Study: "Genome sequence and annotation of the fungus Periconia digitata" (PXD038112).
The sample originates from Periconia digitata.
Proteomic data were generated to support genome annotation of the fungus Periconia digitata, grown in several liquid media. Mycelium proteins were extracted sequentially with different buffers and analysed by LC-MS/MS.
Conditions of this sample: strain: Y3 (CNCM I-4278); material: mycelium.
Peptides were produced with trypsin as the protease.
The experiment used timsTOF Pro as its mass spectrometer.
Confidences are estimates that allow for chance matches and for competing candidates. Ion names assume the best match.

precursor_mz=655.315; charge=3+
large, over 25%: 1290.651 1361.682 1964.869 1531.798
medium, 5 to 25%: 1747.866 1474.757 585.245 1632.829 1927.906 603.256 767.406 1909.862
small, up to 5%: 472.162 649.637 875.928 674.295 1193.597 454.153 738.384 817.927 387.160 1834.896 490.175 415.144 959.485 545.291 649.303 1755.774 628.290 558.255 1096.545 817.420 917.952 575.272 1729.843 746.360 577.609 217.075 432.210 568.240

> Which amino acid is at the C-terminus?
Arginine, i.e. R.

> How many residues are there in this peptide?
Peptide length = 18 residues.

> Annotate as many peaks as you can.
959.485 -> y8, 1096.545 -> y9 +H, 1193.597 -> y10 +P, 1290.651 -> y11 +P, 1361.682 -> y12 +A, 1474.757 -> y13 +L, 1531.798 -> y14 +G, 1632.829 -> y15 +T, 1747.866 -> y16 +D, 1834.896 -> y17 +S, 917.952 -> y17²⁺, 490.175 -> b5, 603.256 -> b6 +L, 674.295 -> b7 +A, 1729.843 -> y16-H2O, 415.144 -> b4-H2O, 472.162 -> b5-H2O, 585.245 -> b6-H2O, 649.637 -> precursor-NH3³⁺, 649.303 -> PHLWD internal, 746.360 -> PPHLWD internal

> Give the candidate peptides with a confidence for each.
ESDTGLAPPHLWDIAADR
Estimated confidence: 0.99

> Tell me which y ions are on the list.
y8, y9, y10, y11, y12, y13, y14, y15, y16 and y17.

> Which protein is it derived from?
26S proteasome regulatory subunit 7 homolog (PDIGIT_LOCUS4558, A0A9W4U9Z1), residues 71 to 88.

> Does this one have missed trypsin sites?
It has none.